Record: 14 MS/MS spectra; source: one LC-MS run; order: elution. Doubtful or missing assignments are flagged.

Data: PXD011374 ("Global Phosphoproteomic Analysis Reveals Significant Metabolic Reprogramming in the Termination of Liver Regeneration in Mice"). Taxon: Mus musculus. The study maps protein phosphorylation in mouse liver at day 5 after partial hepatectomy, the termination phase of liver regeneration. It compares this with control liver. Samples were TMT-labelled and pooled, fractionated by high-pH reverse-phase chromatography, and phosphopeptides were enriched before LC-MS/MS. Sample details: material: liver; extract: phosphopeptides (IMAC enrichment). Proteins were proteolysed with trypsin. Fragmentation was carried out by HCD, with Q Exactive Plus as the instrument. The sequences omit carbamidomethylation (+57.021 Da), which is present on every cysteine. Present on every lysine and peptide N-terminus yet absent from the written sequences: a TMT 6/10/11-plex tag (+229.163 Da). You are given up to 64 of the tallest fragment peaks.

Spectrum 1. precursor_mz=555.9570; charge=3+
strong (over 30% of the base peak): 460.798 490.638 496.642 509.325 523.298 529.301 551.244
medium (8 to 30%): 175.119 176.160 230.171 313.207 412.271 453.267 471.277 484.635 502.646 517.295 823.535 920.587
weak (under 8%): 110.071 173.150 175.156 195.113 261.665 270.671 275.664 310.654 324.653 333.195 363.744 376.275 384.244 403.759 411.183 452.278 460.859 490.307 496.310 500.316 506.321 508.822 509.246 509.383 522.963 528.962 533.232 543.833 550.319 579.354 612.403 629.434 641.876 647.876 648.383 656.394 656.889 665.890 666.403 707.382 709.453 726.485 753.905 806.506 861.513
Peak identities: y(1) (175.119), y(3) (629.434), y(4) (726.485), y(4)^2 (363.744), y(5) (823.535), y(5)^2 (412.271), y(6) (920.587), y(6)^2 (460.798), y(7)^2 (509.325), b(1) (411.183), y(3)-NH3 (612.403), y(4)-NH3 (709.453), y(5)-NH3 (806.506), y(5)-NH3^2 (403.759), y(8)-H3PO4^2 (543.833), y(9)-H3PO4^2 (579.354), b(2)-H3PO4 (384.244), b(3)-H3PO4 (551.244), parent-H3PO4^3 (523.298), internal-PP (195.113), cleaved tag (230.171)
Candidate peptides:
1. T(+79.97)AS(+79.97)PPPPPKR: very high
Source protein: Serine/arginine repetitive matrix protein 1 (Srrm1, Q52KI8); Observed mass: 1664.849 Da

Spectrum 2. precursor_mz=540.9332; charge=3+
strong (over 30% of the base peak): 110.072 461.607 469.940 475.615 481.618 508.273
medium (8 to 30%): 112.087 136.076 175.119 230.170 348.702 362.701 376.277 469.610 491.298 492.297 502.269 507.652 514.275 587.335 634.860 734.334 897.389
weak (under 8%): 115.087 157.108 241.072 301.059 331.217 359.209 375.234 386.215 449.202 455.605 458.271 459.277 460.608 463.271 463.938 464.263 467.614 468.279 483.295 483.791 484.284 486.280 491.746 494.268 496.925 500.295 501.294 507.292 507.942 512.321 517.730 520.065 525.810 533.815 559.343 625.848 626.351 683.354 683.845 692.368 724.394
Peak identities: y(1) (376.277), y(2) (491.298), y(3) (734.334), y(4) (897.389), y(4)^2 (449.202), y(5)^2 (517.730), b(1) (331.217), b(2) (459.277), b(3) (587.335), b(4) (724.394), b(4)^2 (362.701), a(3) (559.343), parent-H3PO4^3 (508.273), Imm-H (110.072), Imm-Y (136.076), cleaved tag (230.170)
Candidate peptides:
1. TQQHYY(+79.97)DK: very high
Source protein: Glycogen phosphorylase, liver form (Pygl, Q9ET01); Observed mass: 1619.778 Da

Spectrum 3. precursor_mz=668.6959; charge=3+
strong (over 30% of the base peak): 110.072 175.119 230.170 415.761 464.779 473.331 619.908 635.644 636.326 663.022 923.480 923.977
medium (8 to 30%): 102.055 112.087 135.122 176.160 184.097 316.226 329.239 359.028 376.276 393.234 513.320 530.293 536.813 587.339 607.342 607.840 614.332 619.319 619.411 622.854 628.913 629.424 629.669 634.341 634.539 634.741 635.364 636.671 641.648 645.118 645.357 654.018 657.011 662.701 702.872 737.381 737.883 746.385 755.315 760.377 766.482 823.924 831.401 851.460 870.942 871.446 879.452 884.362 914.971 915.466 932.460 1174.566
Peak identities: y(1) (175.119), y(4) (513.320), y(6) (760.377), y(7) (831.401), y(8) (932.460), y(10) (1174.566), y(12)^2 (823.924), b(3)^2 (415.761), b(5)^2 (536.813), b(6)^2 (587.339), b(7)^2 (622.854), b(8)^2 (702.872), b(9)^2 (746.385), b(11)^2 (851.460), b(7)-NH3^2 (614.332), b(9)-H2O^2 (737.381), b(9)-NH3^2 (737.883), parent-H2O^3 (662.701), parent-NH3^3 (663.022), Imm-R-NH3 (112.087), cleaved tag (230.170)
Candidate peptides:
1. QKDQNTACSPLQR: very high
Source protein: Dihydropyrimidine dehydrogenase [NADP(+)] (Dpyd, Q8CHR6); Observed mass: 2003.066 Da

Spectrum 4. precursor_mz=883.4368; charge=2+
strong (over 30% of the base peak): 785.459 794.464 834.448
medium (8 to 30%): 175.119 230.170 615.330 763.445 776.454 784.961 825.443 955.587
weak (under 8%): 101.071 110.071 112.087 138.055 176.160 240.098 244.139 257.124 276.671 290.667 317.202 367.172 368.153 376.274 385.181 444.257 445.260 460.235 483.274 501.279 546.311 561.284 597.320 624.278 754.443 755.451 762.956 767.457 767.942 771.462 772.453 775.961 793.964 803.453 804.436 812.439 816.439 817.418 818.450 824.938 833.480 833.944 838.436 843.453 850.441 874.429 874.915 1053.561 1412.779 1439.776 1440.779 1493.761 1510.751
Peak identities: y(1) (175.119), y(7) (1053.561), b(1) (317.202), b(2) (445.260), b(3) (546.311), y(2)-H3PO4 (244.139), y(4)-H3PO4 (444.257), y(5)-H3PO4 (501.279), y(7)-H3PO4 (955.587), b(4)-H3PO4 (615.330), b(10)-H3PO4 (1493.761), parent-H3PO4^2 (834.448), parent-H2O^2 (874.429), parent-NH3^2 (874.915), Imm-Q (101.071), Imm-R-NH3 (112.087), cleaved tag (230.170)
Candidate peptides:
1. SQTS(+79.97)PKGSLS(+79.97)R: high
2. SQTS(+79.97)PKGS(+79.97)LSR: very low
Source protein: Serine/arginine repetitive matrix protein 2 (Srrm2, Q8BTI8); Observed mass: 1764.859 Da

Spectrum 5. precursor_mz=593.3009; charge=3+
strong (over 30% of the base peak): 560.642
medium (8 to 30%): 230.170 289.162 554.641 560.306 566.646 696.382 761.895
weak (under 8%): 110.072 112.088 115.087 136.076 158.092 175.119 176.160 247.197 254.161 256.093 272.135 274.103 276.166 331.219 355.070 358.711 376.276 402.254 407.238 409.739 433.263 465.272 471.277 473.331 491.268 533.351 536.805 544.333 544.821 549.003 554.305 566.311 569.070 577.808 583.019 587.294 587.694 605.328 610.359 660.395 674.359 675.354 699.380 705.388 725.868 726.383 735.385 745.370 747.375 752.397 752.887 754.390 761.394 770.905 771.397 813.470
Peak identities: y(1) (175.119), y(3) (289.162), y(6)^2 (409.739), y(7)^2 (491.268), y(9)^2 (605.328), b(1) (331.219), b(2) (402.254), b(9)^2 (745.370), y(1)-NH3 (158.092), y(3)-NH3 (272.135), y(11)-H3PO4^2 (675.354), b(3)-H3PO4 (471.277), b(5)-H3PO4 (699.380), b(7)-H3PO4^2 (610.359), b(9)-H3PO4^2 (696.382), parent-H3PO4^3 (560.642), parent-H2O^3 (587.294), Imm-R-NH3 (112.088), Imm-Y (136.076), cleaved tag (230.170)
Candidate peptides:
1. TAS(+79.97)VEYKGDGGR: very high
Source protein: Sphingomyelin phosphodiesterase 3 (Smpd3, Q9JJY3); Observed mass: 1776.881 Da

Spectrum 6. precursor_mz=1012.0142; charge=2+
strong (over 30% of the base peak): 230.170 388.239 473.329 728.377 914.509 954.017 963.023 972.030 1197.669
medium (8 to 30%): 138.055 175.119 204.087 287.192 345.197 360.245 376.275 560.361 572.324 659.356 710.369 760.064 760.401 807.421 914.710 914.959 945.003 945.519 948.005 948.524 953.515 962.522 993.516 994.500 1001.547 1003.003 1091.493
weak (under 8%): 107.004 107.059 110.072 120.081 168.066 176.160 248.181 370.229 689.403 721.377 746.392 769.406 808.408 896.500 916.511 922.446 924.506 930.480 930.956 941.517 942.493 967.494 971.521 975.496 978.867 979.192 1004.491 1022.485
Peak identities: y(1) (376.275), y(2) (473.329), y(3) (560.361), y(4) (689.403), y(6) (914.509), y(7) (1001.547), y(9) (1197.669), b(1) (287.192), b(2) (388.239), b(4) (572.324), b(5) (659.356), b(8) (1022.485), y(6)-H2O (896.500), y(13)-H3PO4^2 (769.406), b(2)-H2O (370.229), b(6)-H3PO4 (728.377), b(8)-H3PO4 (924.506), b(9)-H2O (1091.493), a(2) (360.245), parent-H3PO4^2 (963.023), parent-H2O^2 (1003.003), cleaved tag (230.170)
Candidate peptides:
1. GTPSSS(+79.97)PVSPQESPK: very high
Source protein: Sorbin and SH3 domain-containing protein 1 (Sorbs1, Q62417); Observed mass: 2022.014 Da

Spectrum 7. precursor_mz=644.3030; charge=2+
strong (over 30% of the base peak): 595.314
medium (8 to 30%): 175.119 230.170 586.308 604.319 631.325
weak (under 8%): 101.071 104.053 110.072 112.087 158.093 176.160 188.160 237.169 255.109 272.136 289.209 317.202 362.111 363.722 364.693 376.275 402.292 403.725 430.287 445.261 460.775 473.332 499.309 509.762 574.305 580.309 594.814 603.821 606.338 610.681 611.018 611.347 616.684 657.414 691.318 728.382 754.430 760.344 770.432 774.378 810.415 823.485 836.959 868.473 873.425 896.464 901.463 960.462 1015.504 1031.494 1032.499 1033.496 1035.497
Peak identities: y(1) (175.119), y(6) (691.318), b(1) (317.202), b(2) (430.287), y(1)-NH3 (158.093), y(2)-NH3 (272.136), y(7)-H3PO4 (760.344), y(8)-H3PO4 (873.425), b(3)-H3PO4 (499.309), b(6)-H3PO4 (770.432), b(7)-H3PO4 (901.463), b(8)-H3PO4 (1015.504), a(1) (289.209), a(2) (402.292), parent-H3PO4^2 (595.314), Imm-M (104.053), Imm-R-NH3 (112.087), cleaved tag (230.170)
Candidate peptides:
1. SIS(+79.97)SPSMNR: very high
Source protein: Kinesin family member 13B (Kif13b, A0A286YCV9); Observed mass: 1286.591 Da

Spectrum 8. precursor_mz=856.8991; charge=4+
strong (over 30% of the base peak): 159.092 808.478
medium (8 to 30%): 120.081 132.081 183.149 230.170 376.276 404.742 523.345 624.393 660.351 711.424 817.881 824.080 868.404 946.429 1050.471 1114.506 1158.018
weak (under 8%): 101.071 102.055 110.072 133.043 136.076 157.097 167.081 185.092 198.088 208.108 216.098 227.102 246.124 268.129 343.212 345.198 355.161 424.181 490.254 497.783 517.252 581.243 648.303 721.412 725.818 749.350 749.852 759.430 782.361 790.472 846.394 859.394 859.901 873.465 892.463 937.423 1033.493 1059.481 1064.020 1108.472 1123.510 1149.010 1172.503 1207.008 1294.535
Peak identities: y(1) (376.276), y(2) (523.345), y(3) (624.393), y(4) (711.424), y(5) (808.478), y(5)^2 (404.742), y(6)^2 (497.783), b(2) (490.254), b(7) (1050.471), b(9) (1294.535), b(10)^2 (725.818), b(11)^2 (782.361), b(12)^2 (817.881), b(13)^2 (868.404), b(17)^2 (1108.472), b(18)^2 (1172.503), y(5)-H2O (790.472), b(13)-H2O^2 (859.394), b(15)-H3PO4^2 (946.429), b(17)-H3PO4^2 (1059.481), b(18)-H3PO4^2 (1123.510), b(19)-H2O^2 (1207.008), internal-PS-CO (157.097), internal-PS-H2O (167.081), internal-PS (185.092), internal-QS-H2O (198.088), internal-QS (216.098), internal-PE (227.102), internal-PEQ (355.161), Imm-Q (101.071), Imm-E (102.055), Imm-F (120.081), Imm-W (159.092), cleaved tag (230.170), b(13)-H2O^2 13C (859.901)
Candidate peptides:
1. MESTEENEDRLATSS(+79.97)PEQSWPSTFK: high
2. MESTEENEDRLATS(+79.97)SPEQSWPSTFK: very low
Source protein: Protein PML (Pml, Q60953); Observed mass: 3423.567 Da

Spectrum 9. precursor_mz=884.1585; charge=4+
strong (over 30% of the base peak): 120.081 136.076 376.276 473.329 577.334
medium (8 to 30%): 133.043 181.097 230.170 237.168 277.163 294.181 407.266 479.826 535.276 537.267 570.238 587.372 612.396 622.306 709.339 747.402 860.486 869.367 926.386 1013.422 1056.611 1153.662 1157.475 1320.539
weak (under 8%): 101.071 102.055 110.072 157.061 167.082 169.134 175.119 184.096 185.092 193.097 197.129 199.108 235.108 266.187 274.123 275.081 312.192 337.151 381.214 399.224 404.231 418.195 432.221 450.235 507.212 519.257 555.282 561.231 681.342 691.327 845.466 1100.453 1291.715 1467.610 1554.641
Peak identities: y(1) (376.276), y(2) (473.329), y(2)^2 (237.168), y(3) (587.372), y(4) (747.402), y(5) (860.486), y(7) (1056.611), y(8) (1153.662), y(8)^2 (577.334), b(2) (404.231), b(3) (535.276), b(4) (622.306), b(5) (709.339), b(6) (869.367), b(7) (926.386), b(8) (1013.422), b(9) (1100.453), b(10) (1157.475), b(11) (1320.539), b(12) (1467.610), b(13) (1554.641), b(5)-H2O (691.327), a(5) (681.342), internal-SP-H2O (167.082), internal-PV-CO (169.134), internal-PT-H2O (181.097), internal-SP (185.092), internal-PV (197.129), internal-PT (199.108), internal-FS (235.108), internal-LC (274.123), internal-CN (275.081), internal-PPV (294.181), internal-PTL (312.192), internal-SPPV (381.214), internal-PTLS (399.224), internal-PPVL (407.266), Imm-F (120.081), Imm-C(cam) (133.043), Imm-Y (136.076), cleaved tag (230.170)
Candidate peptides:
1. SSMSSCGSSGYFSSS(+79.97)PTLSSSPPVLCNPK: low
2. SSMSSCGSSGYFSSSPTLSSS(+79.97)PPVLCNPK: very low
3. SSMSSCGSSGYFSS(+79.97)SPTLSSSPPVLCNPK: very low
4. SSMSSCGSSGYFSSSPTLS(+79.97)SSPPVLCNPK: very low
Observed mass: 3532.605 Da

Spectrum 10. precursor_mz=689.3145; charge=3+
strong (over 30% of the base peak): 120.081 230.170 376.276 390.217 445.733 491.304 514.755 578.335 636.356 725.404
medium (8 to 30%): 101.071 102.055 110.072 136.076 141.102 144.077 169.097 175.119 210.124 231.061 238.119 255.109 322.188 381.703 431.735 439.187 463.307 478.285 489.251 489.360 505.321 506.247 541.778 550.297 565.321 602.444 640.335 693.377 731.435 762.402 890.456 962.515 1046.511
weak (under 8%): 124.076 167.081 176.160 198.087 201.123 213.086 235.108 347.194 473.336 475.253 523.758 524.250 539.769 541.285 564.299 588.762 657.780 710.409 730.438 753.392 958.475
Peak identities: y(1) (376.276), y(2) (491.304), y(3) (578.335), y(4) (725.404), b(2) (478.285), b(3) (565.321), b(4) (636.356), b(5) (693.377), b(6)-H3PO4 (762.402), b(7)-H3PO4 (890.456), internal-FS (235.108), Imm-Q (101.071), Imm-F (120.081), cleaved tag (230.170)
Candidate peptides:
1. TFSAGS(+79.97)QSS(+79.97)VFSDK: moderate
2. TFSAGS(+79.97)QS(+79.97)SVFSDK: very low
Source protein: Tyrosine-protein phosphatase non-receptor type 21 (Ptpn21, Q62136); Observed mass: 2064.922 Da

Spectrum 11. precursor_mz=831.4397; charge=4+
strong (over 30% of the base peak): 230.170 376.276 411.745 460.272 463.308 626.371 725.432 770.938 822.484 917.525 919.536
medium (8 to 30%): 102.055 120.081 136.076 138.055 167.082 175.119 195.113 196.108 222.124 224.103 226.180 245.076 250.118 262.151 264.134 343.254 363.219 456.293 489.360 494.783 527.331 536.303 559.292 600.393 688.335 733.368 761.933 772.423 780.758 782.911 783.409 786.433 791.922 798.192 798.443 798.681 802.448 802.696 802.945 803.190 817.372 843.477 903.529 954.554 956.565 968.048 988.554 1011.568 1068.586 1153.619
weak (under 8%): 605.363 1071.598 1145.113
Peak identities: y(1) (175.119), y(4) (456.293), y(5) (527.331), y(7) (725.432), y(7)^2 (363.219), y(8) (822.484), y(8)^2 (411.745), y(9) (919.536), y(9)^2 (460.272), b(1) (343.254), b(4) (600.393), b(6) (843.477), b(7) (956.565), b(9)^2 (605.363), b(12)^2 (770.938), b(15)^2 (917.525), b(16)^2 (968.048), b(17)^2 (1011.568), b(18)^2 (1068.586), y(10)-H3PO4 (988.554), y(10)-H3PO4^2 (494.783), b(12)-H2O^2 (761.933), b(20)-H3PO4^2 (1153.619), internal-PP (195.113), Imm-E (102.055), Imm-F (120.081), cleaved tag (230.170)
Candidate peptides:
1. LSGINEIPRPFSPPVTSNTS(+79.97)PPPTAPLAR: very high
Source protein: F-BAR domain only protein 2 (Fcho2, Q3UQN2); Observed mass: 3321.730 Da

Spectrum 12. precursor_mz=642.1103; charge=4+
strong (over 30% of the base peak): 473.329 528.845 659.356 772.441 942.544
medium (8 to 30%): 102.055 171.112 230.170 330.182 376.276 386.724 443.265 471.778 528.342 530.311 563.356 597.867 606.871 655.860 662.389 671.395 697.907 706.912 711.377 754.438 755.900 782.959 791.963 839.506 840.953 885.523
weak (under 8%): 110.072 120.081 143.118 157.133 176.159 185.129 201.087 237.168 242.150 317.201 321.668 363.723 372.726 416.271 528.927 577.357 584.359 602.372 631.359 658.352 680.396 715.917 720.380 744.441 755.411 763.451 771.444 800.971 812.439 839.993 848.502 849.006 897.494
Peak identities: y(1) (376.276), y(2) (473.329), y(2)^2 (237.168), y(3) (602.372), y(5)^2 (528.845), y(7)^2 (655.860), y(8)^2 (720.380), y(9)^2 (755.900), y(10)^2 (812.439), y(11)^2 (840.953), y(12)^2 (897.494), b(1) (317.201), b(2) (416.271), b(3) (530.311), b(4) (659.356), b(5) (772.441), b(6) (885.523), b(7) (942.544), y(3)-H2O (584.359), y(6)-H3PO4^2 (563.356), y(7)-H3PO4^2 (606.871), y(8)-H3PO4^2 (671.395), y(8)-H2O^2 (711.377), y(9)-H3PO4^2 (706.912), y(10)-H3PO4^2 (763.451), y(11)-H3PO4^2 (791.963), y(12)-H3PO4^2 (848.502), b(5)-NH3 (755.411), a(4) (631.359), a(5) (744.441), internal-LG-CO (143.118), internal-LA-CO (157.133), internal-LG (171.112), internal-LA (185.129), internal-AE (201.087), internal-GLA (242.150), Imm-E (102.055), cleaved tag (230.170), y(12)-H3PO4^2 13C (849.006)
Candidate peptides:
1. SVNEILGLAESS(+79.97)PKEPK: very high
Source protein: Caspase activity and apoptosis inhibitor 1 (Caap1, Q8VDY9); Observed mass: 2564.412 Da

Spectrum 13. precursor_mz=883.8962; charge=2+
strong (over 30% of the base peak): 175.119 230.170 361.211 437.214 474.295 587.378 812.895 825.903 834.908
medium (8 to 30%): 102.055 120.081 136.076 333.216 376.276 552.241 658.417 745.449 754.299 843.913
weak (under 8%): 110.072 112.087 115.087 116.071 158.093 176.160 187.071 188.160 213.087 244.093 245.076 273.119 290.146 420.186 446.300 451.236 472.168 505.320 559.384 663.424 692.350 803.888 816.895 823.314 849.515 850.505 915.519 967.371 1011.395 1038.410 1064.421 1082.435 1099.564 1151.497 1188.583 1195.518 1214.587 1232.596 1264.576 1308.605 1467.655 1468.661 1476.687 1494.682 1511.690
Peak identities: y(1) (175.119), y(2) (290.146), y(3) (437.214), y(4) (552.241), y(6) (754.299), b(1) (361.211), b(2) (474.295), b(3) (587.378), b(4) (658.417), b(5) (745.449), y(1)-NH3 (158.093), y(2)-NH3 (273.119), y(3)-NH3 (420.186), y(7)-H3PO4 (823.314), y(9)-H3PO4 (1011.395), y(10)-H3PO4 (1082.435), y(11)-H3PO4 (1195.518), y(12)-H3PO4 (1308.605), b(7)-H3PO4 (915.519), b(10)-H3PO4 (1232.596), a(1) (333.216), a(2) (446.300), a(3) (559.384), parent-H3PO4^2 (834.908), Imm-R-NH3 (112.087), Imm-F (120.081), cleaved tag (230.170)
Candidate peptides:
1. MLLASTS(+79.97)SDDFDR: high
2. MLLAST(+79.97)SSDDFDR: very low
Source protein: Pleckstrin homology-like domain family B member 2 (Phldb2, Q8K1N2); Observed mass: 1765.778 Da

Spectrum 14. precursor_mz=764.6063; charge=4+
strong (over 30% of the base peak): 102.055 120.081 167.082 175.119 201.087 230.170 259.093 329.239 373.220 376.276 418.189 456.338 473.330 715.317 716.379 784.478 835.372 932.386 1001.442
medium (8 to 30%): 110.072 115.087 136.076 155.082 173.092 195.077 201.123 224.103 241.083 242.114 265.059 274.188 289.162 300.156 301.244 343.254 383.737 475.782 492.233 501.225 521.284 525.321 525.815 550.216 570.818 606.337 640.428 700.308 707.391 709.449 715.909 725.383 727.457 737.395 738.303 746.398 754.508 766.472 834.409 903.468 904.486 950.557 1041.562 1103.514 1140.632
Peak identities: y(1) (175.119), y(3) (373.220), y(7) (835.372), y(7)^2 (418.189), y(9)^2 (550.216), b(1) (343.254), b(2) (456.338), b(4) (640.428), b(5) (727.457), b(6) (784.478), b(8) (1041.562), b(9) (1140.632), y(7)-H3PO4 (737.395), y(9)-H3PO4 (1001.442), y(9)-H3PO4^2 (501.225), b(5)-H2O (709.449), b(6)-H2O (766.472), internal-SGP-H2O (224.103), internal-SGP (242.114), internal-VAE (300.156), Imm-E (102.055), cleaved tag (230.170)
Candidate peptides:
1. LLPSSGPCVAEVSTAEEPS(+79.97)PPST(+79.97)PTR: low
2. LLPSSGPCVAEVSTAEEPS(+79.97)PPS(+79.97)TPTR: very low
Source protein: Zinc finger ZZ-type and EF-hand domain-containing protein 1 (Zzef1, Q5SSH7); Observed mass: 3054.396 Da